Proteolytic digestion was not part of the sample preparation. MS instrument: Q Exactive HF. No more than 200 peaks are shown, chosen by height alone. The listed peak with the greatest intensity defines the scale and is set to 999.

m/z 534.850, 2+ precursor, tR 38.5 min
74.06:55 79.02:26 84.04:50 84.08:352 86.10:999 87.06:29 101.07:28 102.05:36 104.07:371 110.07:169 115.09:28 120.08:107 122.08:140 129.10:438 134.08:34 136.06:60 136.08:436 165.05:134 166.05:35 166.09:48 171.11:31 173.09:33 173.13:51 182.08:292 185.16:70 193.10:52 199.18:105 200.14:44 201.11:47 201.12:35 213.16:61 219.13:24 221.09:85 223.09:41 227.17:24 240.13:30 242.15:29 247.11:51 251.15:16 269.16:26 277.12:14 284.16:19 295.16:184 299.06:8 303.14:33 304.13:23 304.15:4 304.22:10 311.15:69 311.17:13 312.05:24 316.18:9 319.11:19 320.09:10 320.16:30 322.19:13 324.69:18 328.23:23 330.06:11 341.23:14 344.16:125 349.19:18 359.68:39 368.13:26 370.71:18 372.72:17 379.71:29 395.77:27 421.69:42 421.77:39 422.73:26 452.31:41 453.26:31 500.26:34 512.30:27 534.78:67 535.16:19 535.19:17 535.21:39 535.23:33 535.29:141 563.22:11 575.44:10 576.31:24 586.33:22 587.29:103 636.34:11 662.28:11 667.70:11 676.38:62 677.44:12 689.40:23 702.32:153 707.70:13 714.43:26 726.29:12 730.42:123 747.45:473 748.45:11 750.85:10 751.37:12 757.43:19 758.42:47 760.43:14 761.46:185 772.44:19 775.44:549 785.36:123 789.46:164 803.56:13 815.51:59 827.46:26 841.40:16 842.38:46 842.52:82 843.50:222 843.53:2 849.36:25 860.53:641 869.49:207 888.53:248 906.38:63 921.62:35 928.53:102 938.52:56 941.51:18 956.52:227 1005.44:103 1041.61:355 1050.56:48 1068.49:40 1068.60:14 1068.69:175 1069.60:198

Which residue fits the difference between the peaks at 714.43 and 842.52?
The step is 128.09; lysine (K) has residue mass 128.09 and matches it.

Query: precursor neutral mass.
1067.685 Da, where the mass equals 2 times (m/z − 1.00728).

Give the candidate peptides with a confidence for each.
{"IIKKVIAHF": "85%"}

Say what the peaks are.
- y1, 166.09
- y2, 303.14
- y5, 586.33
- y6, 714.43
- y7, 842.52
- y7^2+, 421.77
- b2, 227.17
- b8^2+, 452.31
- a2, 199.18
- prec, 1068.69
- K-17 immonium, 84.08
- L/I immonium, 86.10
- H immonium, 110.07
- F immonium, 120.08
- y2 M+1, 304.15
- y7 M+1, 843.53